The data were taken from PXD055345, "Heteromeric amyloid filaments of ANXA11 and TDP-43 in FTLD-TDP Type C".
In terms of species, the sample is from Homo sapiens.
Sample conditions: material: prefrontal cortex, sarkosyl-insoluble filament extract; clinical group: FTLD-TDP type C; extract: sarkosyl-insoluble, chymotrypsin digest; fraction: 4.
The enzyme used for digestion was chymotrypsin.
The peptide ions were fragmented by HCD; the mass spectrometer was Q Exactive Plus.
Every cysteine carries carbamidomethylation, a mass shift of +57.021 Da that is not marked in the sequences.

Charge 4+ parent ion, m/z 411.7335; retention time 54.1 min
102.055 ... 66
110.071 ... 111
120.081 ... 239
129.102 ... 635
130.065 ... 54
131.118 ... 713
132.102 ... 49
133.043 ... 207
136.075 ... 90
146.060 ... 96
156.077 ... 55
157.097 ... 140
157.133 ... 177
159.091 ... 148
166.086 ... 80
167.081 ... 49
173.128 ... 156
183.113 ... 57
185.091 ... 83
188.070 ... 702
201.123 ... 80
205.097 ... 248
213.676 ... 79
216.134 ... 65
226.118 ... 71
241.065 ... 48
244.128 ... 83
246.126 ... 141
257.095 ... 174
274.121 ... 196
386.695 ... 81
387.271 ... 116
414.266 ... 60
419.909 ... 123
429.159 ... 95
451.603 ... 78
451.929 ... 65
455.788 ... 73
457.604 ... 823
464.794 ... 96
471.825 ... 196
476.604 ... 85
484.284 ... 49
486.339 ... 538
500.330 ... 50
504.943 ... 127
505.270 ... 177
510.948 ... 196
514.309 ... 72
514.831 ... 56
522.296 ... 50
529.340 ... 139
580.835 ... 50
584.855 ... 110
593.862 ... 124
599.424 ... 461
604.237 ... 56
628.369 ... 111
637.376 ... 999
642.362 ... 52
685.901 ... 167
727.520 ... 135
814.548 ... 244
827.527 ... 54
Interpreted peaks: 102.055 imm E, 132.102 y1, 133.043 imm C(cam), 157.097 int(PS-CO), 167.081 int(PS-H2O), 185.091 int(PS), 216.134 int(KS), 244.128 int(DK), 246.126 a2, 274.121 b2, 387.271 y3, 429.159 int(PSED), 457.604 y12 3+, 471.825 y8 2+, 486.339 y4, 504.943 b13 3+, 510.948 y13 3+, 529.340 y9 2+, 584.855 y10-H2O 2+, 593.862 y10 2+, 599.424 y5, 628.369 y11-H2O 2+, 637.376 y11 2+, 685.901 y12 2+, 727.520 y6, 814.548 y7
Sequence: LCPSEDKSKIVRVL 99%
PTMs: only the fixed ones; Molecular formula: C71H126N20O22S; Precursor error: -1.7 ppm; Bonds covered: 12 of 13; Protein: SR-related and CTD-associated factor 4 (SCAF4, O95104); Position in protein: 101-114; Taxon: Homo sapiens; Precursor neutral mass: 1642.905 Da; Order taken from the database: R12-V13